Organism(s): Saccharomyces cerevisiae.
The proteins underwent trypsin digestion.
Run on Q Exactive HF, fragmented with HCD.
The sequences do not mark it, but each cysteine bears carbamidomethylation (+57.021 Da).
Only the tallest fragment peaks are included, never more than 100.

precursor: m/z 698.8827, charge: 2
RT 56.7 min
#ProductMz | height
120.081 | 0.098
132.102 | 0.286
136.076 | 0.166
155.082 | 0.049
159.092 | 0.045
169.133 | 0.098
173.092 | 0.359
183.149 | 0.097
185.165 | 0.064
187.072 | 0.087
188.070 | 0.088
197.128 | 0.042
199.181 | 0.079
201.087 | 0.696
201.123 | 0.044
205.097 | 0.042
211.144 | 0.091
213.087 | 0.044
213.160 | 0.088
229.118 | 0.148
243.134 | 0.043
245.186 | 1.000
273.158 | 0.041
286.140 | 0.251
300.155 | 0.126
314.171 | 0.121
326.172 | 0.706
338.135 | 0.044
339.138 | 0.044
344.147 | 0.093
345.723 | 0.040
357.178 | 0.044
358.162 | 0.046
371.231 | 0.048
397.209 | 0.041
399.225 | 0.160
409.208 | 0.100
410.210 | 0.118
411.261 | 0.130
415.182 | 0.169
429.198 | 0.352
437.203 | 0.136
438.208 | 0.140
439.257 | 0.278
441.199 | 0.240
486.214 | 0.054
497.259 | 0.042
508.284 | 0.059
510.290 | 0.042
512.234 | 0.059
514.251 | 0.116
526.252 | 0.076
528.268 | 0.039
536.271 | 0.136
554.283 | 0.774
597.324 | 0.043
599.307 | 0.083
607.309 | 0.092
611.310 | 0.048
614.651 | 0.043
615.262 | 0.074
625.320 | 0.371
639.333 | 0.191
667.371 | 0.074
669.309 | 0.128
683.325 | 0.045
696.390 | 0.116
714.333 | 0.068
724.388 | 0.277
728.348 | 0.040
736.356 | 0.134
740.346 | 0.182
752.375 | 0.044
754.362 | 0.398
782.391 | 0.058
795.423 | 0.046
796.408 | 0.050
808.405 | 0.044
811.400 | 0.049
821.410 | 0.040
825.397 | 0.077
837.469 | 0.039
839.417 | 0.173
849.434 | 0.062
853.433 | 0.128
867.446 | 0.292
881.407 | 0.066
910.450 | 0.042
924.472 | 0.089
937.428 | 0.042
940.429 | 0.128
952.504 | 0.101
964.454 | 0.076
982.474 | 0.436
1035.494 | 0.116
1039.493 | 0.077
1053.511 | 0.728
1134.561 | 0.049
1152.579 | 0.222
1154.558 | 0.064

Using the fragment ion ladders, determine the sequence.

Neutral mass 1395.751 Da (precursor m/z 698.8827, 2+).

b-ion ladder, read starting at the N-terminus, from a single proton (1.007):
b2 201.087: +200.080 = a gap that could be A + E
b3 314.171: +113.084 = L/I
b4 429.198: +115.027 = D
b5 526.252: +97.054 = P
b6 639.333: +113.081 = L/I
b7 754.362: +115.029 = D
b8 867.446: +113.084 = L/I
b9 982.474: +115.028 = D
b10 1053.511: +71.037 = A
b11 1152.579: +99.068 = V
Remaining mass between the last b ion and MH+ - H2O: 226.17 = perhaps L/I + L/I

Reading, N- to C-terminus: {200.080}LDPLDLDAV{226.17} (unresolved stretches are given as masses). Any L could be I.

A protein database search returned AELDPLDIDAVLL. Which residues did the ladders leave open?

AE weighs 200.080, for the gap of 200.080.
LL weighs 226.168, for the gap of 226.17.
Its calculated mass is 1395.750 Da, and the precursor gives 1395.751.

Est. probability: 0.99
Peak assignments:
y(2): 245.186
PLDID internal: 554.283
b(10): 1053.511
LDP internal: 326.172
b(2): 201.087
b(9): 982.474
b(7): 754.362
PLDIDA internal: 625.320
a(2): 173.092
b(4): 429.198
b(8): 867.446
y(1): 132.102
LDPL internal: 439.257
DAV internal: 286.140
DPLD internal: 441.199
b(11): 1152.579
b(6): 639.333
DIDA internal: 415.182
IDAV internal: 399.225
b(7)-H2O: 736.356
IDA internal: 300.155
b(3): 314.171
b(10)-H2O: 1035.494
DID internal: 344.147
b(5): 526.252
b(9)-H2O: 964.454
b(8)-H2O: 849.434
b(11)-H2O: 1134.561
ELD internal: 358.162